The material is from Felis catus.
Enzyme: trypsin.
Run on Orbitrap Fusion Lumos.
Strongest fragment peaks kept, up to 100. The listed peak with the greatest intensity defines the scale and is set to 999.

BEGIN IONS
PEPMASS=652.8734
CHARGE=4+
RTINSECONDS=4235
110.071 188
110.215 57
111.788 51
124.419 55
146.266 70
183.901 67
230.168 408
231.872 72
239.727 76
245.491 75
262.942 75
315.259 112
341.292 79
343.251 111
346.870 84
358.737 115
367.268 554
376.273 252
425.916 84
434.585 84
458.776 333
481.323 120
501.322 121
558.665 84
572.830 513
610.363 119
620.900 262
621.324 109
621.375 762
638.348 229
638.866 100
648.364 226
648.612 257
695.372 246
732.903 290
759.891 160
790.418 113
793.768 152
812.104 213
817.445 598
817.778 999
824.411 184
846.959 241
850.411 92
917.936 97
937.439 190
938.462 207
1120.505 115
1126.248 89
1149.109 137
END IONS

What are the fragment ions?
376.27 y1 +K[TMT6plex]; 367.27 y2^2 +K[TMT6plex]; 481.32 y4^2 +LD; 610.36 y6^2 +EE; 732.90 y8^2 +MN; 790.42 y9^2 +D; 846.96 y10^2 +L; 358.74 b2^2 +[TMT6plex]-K[TMT6plex]E; 458.78 b4^2 +AE; 572.83 b6^2 +LD; 638.35 b7^2 +M; 695.37 b8^2 +N; 759.89 b9^2 +E; 824.41 b10^2 +E; 938.46 b12^2 +LD; 648.36 p-18^4; 648.61 p-17^4; 230.17 intact tag

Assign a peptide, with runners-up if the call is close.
{"[TMT6plex]-K[TMT6plex]EAELDMNEELDK[TMT6plex]K[TMT6plex]": "99%"}